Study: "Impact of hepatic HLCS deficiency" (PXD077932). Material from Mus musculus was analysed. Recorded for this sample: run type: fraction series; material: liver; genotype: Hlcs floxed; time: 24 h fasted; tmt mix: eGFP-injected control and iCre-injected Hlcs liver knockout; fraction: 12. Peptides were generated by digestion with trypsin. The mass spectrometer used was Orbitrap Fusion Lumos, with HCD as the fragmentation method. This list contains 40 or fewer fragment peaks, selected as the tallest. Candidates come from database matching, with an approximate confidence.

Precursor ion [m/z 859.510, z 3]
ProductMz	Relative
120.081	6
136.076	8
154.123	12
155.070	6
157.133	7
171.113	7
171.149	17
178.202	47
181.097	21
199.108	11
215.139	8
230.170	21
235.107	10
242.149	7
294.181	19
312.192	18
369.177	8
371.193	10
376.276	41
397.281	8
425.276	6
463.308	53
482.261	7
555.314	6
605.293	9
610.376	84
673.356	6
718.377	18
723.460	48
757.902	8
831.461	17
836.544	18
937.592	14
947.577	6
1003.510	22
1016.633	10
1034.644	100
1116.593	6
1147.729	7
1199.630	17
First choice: YALQELLGDITLVIPTLIFSK[TMT6plex]
Est. probability: 99%
Chemical formula: C120[13C]4H203N24[15N]O33
Theoretical neutral mass: 2575.5080 Da
Matched intensity: 82%
Bond coverage: 14 of 20
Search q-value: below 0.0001
From protein: Carboxylesterase 3A (Ces3a, Q63880)
Protein positions: 407-427
Organism: Mus musculus
Residues whose order the peaks leave open: Y1-A2, L3-E5, G8-D9, T11-V13
Peak assignments:
376.276 → y1
463.308 → y2
610.376 → y3
723.460 → y4
836.544 → y5
937.592 → y6
1034.644 → y7
1147.729 → y8
235.107 → b2
605.293 → b5
718.377 → b6
831.461 → b7
1003.510 → b9
1116.593 → b10
1016.633 → y7-H2O
1199.630 → b11-H2O
171.113 → int. LG
181.097 → int. PT-H2O
199.108 → int. PT
215.139 → int. IT
242.149 → int. LQ
294.181 → int. IPT-H2O
312.192 → int. IPT
371.193 → int. LQE
425.276 → int. IPTL
120.081 → imm F
136.076 → imm Y
230.170 → tag ion